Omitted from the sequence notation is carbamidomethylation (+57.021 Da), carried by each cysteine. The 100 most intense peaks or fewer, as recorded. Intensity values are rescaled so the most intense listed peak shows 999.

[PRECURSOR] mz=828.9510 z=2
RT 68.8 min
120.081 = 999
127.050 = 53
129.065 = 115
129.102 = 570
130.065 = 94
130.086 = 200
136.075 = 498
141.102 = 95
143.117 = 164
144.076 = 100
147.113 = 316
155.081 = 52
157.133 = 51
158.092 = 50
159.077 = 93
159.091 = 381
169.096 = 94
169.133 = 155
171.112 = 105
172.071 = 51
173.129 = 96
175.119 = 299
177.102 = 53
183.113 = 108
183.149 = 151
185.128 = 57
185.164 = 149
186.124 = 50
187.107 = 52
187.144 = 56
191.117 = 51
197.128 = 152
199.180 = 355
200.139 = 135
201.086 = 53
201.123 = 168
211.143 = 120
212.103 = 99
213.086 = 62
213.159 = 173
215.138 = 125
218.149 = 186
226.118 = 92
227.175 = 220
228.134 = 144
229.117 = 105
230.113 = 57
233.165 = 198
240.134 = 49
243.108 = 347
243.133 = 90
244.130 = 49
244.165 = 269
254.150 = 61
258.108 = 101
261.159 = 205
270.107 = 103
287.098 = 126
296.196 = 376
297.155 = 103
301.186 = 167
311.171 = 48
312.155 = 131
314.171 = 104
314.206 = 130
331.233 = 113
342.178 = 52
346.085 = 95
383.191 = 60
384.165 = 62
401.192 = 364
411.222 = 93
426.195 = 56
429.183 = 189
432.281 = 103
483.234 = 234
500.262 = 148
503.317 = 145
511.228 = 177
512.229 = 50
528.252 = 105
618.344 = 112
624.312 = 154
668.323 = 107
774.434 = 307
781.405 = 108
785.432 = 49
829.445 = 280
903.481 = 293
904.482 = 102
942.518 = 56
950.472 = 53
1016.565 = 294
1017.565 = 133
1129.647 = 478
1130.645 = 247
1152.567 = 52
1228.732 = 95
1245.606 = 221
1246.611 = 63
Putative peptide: AGNWVLLEGVDATIAK (prob. 99%)
Mods: none; Calculated monoisotopic mass: 1655.8883 Da; Precursor mass error: -0.5 ppm; Explained intensity: 39%; Cleavages seen: 13 of 15; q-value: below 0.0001; Source protein: 116 kDa U5 small nuclear ribonucleoprotein component (PHATRDRAFT_45319, B7FX99); Protein's organism: Phaeodactylum tricornutum; Precursor neutral mass: 1655.887 Da
Fragment annotation: 129.065 b2+; 129.102 y1-H2O+; 130.086 y1-NH3+; 147.113 y1+; 159.091 imm W; 200.139 y2-H2O+; 201.123 y2-NH3+; 218.149 y2+; 243.108 b3+; 314.206 y3-NH3+; 331.233 y3+; 401.192 a4+; 429.183 b4+; 432.281 y4+; 500.262 a5+; 503.317 y5+; 511.228 b5-NH3+; 512.229 b5-NH3+ isotope; 528.252 b5+; 618.344 y6+; 624.312 b6-NH3+; 774.434 y8+; 903.481 y9+; 904.482 y9+ isotope; 1016.565 y10+; 1017.565 y10+ isotope; 1129.647 y11+; 1130.645 y11+ isotope

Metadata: Source species: Phaeodactylum tricornutum. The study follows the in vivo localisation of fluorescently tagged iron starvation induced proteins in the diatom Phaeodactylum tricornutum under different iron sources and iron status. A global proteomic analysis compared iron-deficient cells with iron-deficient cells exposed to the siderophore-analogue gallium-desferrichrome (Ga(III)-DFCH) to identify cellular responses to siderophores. Conditions of this sample: material: cells. The peptides come from proteins digested with trypsin. For these measurements the instrument was Q Exactive Plus.